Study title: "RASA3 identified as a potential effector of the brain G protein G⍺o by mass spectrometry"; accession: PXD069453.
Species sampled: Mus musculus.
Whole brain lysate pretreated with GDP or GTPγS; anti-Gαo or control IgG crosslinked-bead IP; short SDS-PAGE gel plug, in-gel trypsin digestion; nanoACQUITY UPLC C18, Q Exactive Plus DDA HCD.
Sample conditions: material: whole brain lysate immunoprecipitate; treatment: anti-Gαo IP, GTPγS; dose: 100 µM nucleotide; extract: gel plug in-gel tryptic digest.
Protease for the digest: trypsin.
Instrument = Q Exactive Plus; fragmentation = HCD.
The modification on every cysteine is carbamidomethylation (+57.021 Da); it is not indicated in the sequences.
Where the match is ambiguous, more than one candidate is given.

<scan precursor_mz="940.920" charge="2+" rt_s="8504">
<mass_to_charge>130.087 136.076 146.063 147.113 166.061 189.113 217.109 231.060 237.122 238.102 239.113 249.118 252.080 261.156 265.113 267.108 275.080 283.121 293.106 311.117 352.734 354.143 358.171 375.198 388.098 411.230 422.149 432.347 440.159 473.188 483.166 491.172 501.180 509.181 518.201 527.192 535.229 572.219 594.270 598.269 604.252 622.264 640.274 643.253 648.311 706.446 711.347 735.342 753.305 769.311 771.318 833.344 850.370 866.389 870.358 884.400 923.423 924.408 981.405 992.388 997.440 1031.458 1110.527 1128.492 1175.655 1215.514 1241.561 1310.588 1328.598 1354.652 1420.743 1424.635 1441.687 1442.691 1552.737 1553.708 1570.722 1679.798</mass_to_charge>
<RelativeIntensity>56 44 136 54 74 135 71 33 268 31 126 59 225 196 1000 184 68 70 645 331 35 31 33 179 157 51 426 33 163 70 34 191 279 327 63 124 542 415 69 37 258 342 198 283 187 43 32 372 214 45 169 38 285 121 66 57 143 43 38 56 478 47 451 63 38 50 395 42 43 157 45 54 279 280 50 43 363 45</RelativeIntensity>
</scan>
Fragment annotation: 147.11 -> y1+, 261.16 -> y2+, 375.20 -> y3+, 535.23 -> y4+, 648.31 -> y5+, 735.34 -> y6+, 850.37 -> y7+, 997.44 -> y8+, 1110.53 -> y9+, 1241.56 -> y10+, 1354.65 -> y11+, 1441.69 -> y12+, 1570.72 -> y13+, 311.12 -> b2+, 440.16 -> b3+, 527.19 -> b4+, 640.27 -> b5+, 771.32 -> b6+, 884.40 -> b7+, 1031.46 -> b8+, 130.09 -> y1-NH3+, 358.17 -> y3-NH3+, 518.20 -> y4-NH3+, 833.34 -> y7-NH3+, 1424.64 -> y12-NH3+, 1553.71 -> y13-NH3+, 293.11 -> b2-H2O+, 422.15 -> b3-H2O+, 509.18 -> b4-H2O+, 622.26 -> b5-H2O+, 753.31 -> b6-H2O+, 866.39 -> b7-H2O+, 1128.49 -> b9-H2O+, 1215.51 -> b10-H2O+, 1328.60 -> b11-H2O+, 146.06 -> a1+, 283.12 -> a2+, 239.11 -> internal-HE-CO, 267.11 -> internal-HE, 275.08 -> internal-CN, 354.14 -> internal-HES, 1442.69 -> y12+ M+1
Best match: (ac)-MHESLMLFDSICNNK (medium)
Measured neutral mass: 1879.825 Da